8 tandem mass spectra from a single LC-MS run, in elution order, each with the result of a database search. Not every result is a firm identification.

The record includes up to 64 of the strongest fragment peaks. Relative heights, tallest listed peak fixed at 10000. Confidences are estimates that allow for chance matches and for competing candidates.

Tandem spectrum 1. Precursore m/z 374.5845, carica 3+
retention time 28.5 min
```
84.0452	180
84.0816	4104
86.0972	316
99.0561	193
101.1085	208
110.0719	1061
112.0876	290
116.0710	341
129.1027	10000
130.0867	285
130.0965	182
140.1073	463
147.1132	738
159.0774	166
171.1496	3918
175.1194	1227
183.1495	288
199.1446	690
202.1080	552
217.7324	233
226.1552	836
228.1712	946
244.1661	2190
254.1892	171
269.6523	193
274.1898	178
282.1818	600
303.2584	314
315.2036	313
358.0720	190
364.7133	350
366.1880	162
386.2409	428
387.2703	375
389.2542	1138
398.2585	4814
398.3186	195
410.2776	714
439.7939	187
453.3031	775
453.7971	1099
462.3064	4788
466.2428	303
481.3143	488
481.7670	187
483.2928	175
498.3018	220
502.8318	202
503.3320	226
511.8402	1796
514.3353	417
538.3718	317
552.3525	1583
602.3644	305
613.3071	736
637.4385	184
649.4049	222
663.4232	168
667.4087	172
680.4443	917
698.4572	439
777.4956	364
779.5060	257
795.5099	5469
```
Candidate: VVKPK(+56.03)KAAPK - probable
Chemical formula: C53H96N14O12
Protein match: Histone H1.2 (H1-2, P16403)
Position in protein: 202-211
Taxon: Homo sapiens
Explained peaks: 129.1027 (y1-H2O), 795.5099 (y7), 398.2585 (y7²⁺), 462.3064 (y8²⁺), 84.0816 (imm(K-NH3)), 171.1496 (a2), 244.1661 (y2), 511.8402 (y9²⁺), 552.3525 (int PK(+56.03)KAA), 453.7971 (y8-NH3²⁺), 228.1712 (int VK), 226.1552 (y2-H2O), 147.1132 (y1), 410.2776 (int KPK(+56.03)), 199.1446 (b2), 282.1818 (int PK(+56.03)), 481.3143 (int PK(+56.03)KA), 698.4572 (y6), 386.2409 (y4), 514.3353 (y5), 538.3718 (int KPK(+56.03)K), 315.2036 (y3), 130.0867 (y1-NH3), 503.3320 (y9-NH3²⁺), 649.4049 (int PK(+56.03)KAAP), 101.1085 (imm(K)), 439.7939 (b8²⁺), 254.1892 (int PK(+56.03)-CO)

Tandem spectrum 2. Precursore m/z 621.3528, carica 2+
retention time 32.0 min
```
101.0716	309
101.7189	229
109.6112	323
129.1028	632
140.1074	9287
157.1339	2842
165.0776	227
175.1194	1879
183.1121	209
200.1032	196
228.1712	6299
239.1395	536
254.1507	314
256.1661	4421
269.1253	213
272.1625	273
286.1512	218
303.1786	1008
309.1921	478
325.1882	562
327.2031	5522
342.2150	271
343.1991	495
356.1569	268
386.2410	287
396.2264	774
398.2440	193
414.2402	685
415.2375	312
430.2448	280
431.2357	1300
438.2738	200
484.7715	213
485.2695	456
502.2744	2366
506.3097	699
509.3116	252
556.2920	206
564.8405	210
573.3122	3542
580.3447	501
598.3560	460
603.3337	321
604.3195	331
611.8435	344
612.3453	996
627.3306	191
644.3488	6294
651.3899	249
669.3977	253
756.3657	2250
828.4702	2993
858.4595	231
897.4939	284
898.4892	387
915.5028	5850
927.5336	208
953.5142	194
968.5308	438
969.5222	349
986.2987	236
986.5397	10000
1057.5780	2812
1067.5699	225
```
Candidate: K(+56.03)AASK(+56.03)AAAQQR - probable
Chemical formula: C52H92N18O17
Protein match: RAD51-associated protein 1 (RAD51AP1, Q96B01)
Position in protein: 171-181
Taxon: Homo sapiens
Explained peaks: 986.5397 (y9), 228.1712 (a2), 644.3488 (y6), 915.5028 (y8), 327.2031 (b3), 256.1661 (b2), 573.3122 (y5), 828.4702 (y7), 157.1339 (a1), 1057.5780 (y10), 502.2744 (y4), 175.1194 (y1), 431.2357 (y3), 303.1786 (y2), 612.3453 (p-H2O²⁺), 396.2264 (b4-H2O), 414.2402 (b4), 325.1882 (int ASK(+56.03)-H2O), 239.1395 (b2-NH3), 580.3447 (b5-H2O), 343.1991 (int ASK(+56.03)), 309.1921 (b3-H2O), 598.3560 (b5), 968.5308 (y9-H2O), 969.5222 (y9-NH3), 254.1507 (int SK(+56.03)-H2O), 101.0716 (imm(Q)), 386.2410 (a4), 897.4939 (y8-H2O), 272.1625 (int SK(+56.03)), 669.3977 (b6), 651.3899 (b6-H2O), 286.1512 (y2-NH3), 484.7715 (y9-H2O²⁺), 200.1032 (int AQ), 398.2440 (int K(+56.03)AAA)

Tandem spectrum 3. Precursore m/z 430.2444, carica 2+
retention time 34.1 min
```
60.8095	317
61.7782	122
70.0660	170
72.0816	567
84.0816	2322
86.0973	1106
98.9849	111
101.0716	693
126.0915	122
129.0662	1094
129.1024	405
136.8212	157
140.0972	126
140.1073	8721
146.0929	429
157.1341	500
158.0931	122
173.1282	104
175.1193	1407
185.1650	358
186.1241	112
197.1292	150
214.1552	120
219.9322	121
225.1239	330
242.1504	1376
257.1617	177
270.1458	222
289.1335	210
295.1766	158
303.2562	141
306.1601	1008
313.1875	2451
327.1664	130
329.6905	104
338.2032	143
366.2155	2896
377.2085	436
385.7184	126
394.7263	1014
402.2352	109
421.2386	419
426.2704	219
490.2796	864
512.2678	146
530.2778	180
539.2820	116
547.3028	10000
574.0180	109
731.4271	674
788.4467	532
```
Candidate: AGK(+56.03)GK(+56.03)MR - probable
Chemical formula: C36H66N12O10S
Protein match: Large ribosomal subunit protein uL4 (RPL4, P36578)
Position in protein: 191-197
Taxon: Homo sapiens
Explained peaks: 547.3028 (y4), 366.2155 (y5²⁺), 313.1875 (b3), 175.1193 (y1), 242.1504 (int GK(+56.03)), 129.0662 (b2), 394.7263 (y6²⁺), 306.1601 (y2), 490.2796 (y3), 101.0716 (a2), 731.4271 (y5), 788.4467 (y6), 421.2386 (p-H2O²⁺), 426.2704 (int K(+56.03)GK(+56.03)), 289.1335 (y2-NH3), 530.2778 (y4-NH3), 295.1766 (b3-H2O), 158.0931 (y1-NH3), 214.1552 (int GK(+56.03)-CO)

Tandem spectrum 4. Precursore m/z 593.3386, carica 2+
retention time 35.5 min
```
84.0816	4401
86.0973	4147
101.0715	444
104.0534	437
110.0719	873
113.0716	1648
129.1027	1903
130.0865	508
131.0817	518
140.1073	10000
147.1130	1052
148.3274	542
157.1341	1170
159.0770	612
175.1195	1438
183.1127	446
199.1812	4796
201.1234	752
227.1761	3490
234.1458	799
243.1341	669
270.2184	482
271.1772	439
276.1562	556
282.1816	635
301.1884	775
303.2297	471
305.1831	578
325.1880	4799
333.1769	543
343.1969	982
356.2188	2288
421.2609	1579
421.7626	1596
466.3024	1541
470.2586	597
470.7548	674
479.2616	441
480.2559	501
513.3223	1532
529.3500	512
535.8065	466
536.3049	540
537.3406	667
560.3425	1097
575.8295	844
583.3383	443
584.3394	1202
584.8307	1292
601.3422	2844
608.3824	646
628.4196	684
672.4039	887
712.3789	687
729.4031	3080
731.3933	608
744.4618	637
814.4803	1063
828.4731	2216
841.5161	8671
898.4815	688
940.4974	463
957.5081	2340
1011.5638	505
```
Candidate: ASGRGEVGK(+56.03)LR - possible
Explained peaks: 86.0973 (imm(L/I)), 175.1195 (y1), 584.8307 (p-NH3²⁺), 584.3394 (p-H2O²⁺), 814.4803 (y7), 898.4815 (b9), 628.4196 (y5), 159.0770 (b2), 131.0817 (a2), 529.3500 (y4), 1011.5638 (b10), 271.1772 (y2-NH3)

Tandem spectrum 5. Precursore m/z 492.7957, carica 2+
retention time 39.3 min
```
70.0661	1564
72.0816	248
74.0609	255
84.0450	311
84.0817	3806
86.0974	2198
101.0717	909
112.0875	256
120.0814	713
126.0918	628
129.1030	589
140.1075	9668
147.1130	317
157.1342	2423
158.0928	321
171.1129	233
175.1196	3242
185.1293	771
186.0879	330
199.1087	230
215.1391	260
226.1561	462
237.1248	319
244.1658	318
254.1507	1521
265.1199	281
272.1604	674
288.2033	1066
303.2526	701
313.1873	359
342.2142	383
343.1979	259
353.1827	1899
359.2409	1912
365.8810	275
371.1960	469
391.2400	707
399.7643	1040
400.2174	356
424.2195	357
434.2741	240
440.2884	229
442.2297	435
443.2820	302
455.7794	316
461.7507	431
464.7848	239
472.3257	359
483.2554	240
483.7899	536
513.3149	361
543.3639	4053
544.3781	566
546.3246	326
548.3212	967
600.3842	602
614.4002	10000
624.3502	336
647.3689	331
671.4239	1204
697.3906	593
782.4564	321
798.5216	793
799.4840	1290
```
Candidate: K(+56.03)QEK(+56.03)ALR - likely; else (+56.03)-KQEK(+56.03)ALR - unlikely
Protein match: G patch domain-containing protein 8 (GPATCH8, Q9UKJ3)
Position in protein: 188-194
Taxon: Homo sapiens
Explained peaks, assuming the first: 543.3639 (y4), 175.1196 (y1), 157.1342 (a1), 86.0974 (imm(L/I)), 359.2409 (y3), 288.2033 (y2), 101.0717 (imm(Q)), 697.3906 (b5), 483.7899 (p-H2O²⁺), 442.2297 (b3), 342.2142 (y3-NH3), 313.1873 (b2), 424.2195 (b3-H2O), 158.0928 (y1-NH3), 782.4564 (y6-H2O), 84.0450 (imm(E-H2O)), 112.0875 (imm(R-NH3))

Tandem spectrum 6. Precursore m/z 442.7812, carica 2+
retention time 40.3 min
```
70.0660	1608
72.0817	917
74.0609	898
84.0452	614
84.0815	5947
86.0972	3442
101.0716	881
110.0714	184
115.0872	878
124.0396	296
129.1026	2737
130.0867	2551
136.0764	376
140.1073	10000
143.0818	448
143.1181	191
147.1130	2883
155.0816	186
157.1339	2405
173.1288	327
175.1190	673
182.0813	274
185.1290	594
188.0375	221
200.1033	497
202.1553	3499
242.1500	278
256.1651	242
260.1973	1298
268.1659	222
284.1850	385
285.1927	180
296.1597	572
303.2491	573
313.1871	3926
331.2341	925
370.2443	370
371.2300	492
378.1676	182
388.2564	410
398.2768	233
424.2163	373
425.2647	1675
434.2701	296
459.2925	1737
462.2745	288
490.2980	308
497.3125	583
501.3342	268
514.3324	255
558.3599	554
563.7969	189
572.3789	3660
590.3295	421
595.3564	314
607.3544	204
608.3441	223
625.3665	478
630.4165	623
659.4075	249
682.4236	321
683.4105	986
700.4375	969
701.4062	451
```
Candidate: K(+56.03)QLAQIK - probable; else (+56.03)-KQLAQIK - unlikely
Chemical formula: C40H73N11O11
Explained peaks, assuming the first: 84.0815 (imm(K-NH3)), 313.1871 (b2), 572.3789 (y5), 86.0972 (imm(L/I)), 147.1130 (y1), 129.1026 (y1-H2O), 130.0867 (y1-NH3), 157.1339 (a1), 459.2925 (y4), 260.1973 (y2), 683.4105 (y6-NH3), 700.4375 (y6), 101.0716 (imm(Q)), 84.0452 (imm(Q-NH3)), 497.3125 (b4), 296.1597 (b2-NH3), 371.2300 (y3-NH3), 625.3665 (b5), 388.2564 (y3), 370.2443 (y3-H2O), 434.2701 (p-NH3²⁺), 398.2768 (a3), 608.3441 (b5-NH3), 607.3544 (b5-H2O), 285.1927 (a2)

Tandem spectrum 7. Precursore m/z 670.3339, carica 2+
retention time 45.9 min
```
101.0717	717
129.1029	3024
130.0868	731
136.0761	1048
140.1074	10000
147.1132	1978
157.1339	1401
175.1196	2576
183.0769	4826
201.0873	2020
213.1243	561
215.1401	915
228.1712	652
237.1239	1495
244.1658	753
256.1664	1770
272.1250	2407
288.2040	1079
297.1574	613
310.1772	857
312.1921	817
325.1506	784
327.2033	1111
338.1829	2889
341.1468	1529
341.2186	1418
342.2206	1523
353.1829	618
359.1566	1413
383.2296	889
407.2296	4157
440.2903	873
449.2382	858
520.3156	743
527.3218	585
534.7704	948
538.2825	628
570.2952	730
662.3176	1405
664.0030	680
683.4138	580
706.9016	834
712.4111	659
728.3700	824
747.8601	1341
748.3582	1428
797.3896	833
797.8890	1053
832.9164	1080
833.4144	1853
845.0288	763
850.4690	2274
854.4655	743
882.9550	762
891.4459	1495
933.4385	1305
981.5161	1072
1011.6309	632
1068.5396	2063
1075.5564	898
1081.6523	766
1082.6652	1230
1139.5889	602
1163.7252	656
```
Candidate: TYK(+56.03)YFKDYR - possible
Explained peaks: 338.1829 (y2), 175.1196 (y1), 237.1239 (a2), 891.4459 (y6), 136.0761 (imm(Y)), 1075.5564 (y7), 449.2382 (b3), 728.3700 (y5), 538.2825 (y7²⁺)

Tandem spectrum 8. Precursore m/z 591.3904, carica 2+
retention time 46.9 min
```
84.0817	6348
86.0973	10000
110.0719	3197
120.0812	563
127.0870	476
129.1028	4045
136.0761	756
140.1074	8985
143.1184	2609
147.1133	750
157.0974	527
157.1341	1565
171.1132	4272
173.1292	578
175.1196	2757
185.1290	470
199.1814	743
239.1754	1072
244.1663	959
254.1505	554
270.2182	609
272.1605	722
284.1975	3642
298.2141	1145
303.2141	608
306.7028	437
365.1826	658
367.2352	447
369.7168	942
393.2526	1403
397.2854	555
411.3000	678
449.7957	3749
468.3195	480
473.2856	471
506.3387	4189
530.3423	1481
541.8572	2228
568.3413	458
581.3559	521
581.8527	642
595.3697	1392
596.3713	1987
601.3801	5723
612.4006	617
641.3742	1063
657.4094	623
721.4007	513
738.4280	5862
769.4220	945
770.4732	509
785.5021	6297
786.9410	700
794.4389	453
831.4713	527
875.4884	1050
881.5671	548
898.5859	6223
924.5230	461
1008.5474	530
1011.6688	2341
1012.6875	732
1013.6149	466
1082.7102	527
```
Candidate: VAILK(+56.03)ANLRK - probable
Chemical formula: C54H100N16O13
Protein match: Transitional endoplasmic reticulum ATPase (VCP, P55072)
Position in protein: 654-663
Taxon: Homo sapiens
Explained peaks: 86.0973 (imm(L/I)), 84.0817 (imm(K-NH3)), 785.5021 (y6), 898.5859 (y7), 601.3801 (y5), 171.1132 (b2), 506.3387 (y8²⁺), 129.1028 (y1-H2O), 449.7957 (y7²⁺), 284.1975 (b3), 143.1184 (a2), 1011.6688 (y8), 541.8572 (y9²⁺), 157.1341 (int AI-CO), 530.3423 (y4), 393.2526 (y6²⁺), 298.2141 (int LK(+56.03)), 147.1133 (y1), 411.3000 (int ILK(+56.03)), 270.2182 (int LK(+56.03)-CO), 303.2141 (y2), 397.2854 (b4), 881.5671 (y7-NH3), 1082.7102 (y9), 185.1290 (int AI)

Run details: The sample was obtained from Homo sapiens. Sample details: strain: U2OS; material: cells (histone gel bands from total extract). The enzyme used for digestion was trypsin. How were the spectra acquired? On Q Exactive HF, using HCD.